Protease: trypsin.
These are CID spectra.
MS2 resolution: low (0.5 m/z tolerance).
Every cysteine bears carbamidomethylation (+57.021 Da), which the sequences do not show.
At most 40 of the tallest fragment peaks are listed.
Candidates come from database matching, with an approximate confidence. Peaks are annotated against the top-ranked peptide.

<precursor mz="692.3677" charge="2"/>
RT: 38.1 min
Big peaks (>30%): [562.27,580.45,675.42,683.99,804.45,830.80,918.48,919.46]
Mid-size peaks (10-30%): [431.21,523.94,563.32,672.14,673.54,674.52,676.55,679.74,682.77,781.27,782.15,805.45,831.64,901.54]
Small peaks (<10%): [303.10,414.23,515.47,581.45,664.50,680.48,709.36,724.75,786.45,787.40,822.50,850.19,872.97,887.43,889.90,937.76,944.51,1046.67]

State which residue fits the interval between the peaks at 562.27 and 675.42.
The peaks are 113.15 apart, matching leucine or isoleucine (L/I) with residue mass 113.08.

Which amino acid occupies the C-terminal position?
It is arginine (R).

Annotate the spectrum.
y3	303.10
y4	431.21
y5	562.27
y6	675.42
y7	804.45
y8	918.48
y9	1046.67
y9 2+	523.94
b6	709.36
b7	822.50
y4-NH3	414.23
y7-H2O	786.45
y8-NH3	901.54
b5 or y10 2+	580.45
y6 M+1	676.55
y8 M+1	919.46

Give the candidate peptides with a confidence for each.
[-17.0265]-QLLKNELMQAGR (very high)

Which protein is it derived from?
HTH-type transcriptional regulator GlnR (glnR, P37582), residues 107 to 118.

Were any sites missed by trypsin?
1, C-terminal to K4.

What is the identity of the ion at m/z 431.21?
m/z 431.21 is identified as y4, representing the last 4 residues (QAGR), charge 1+.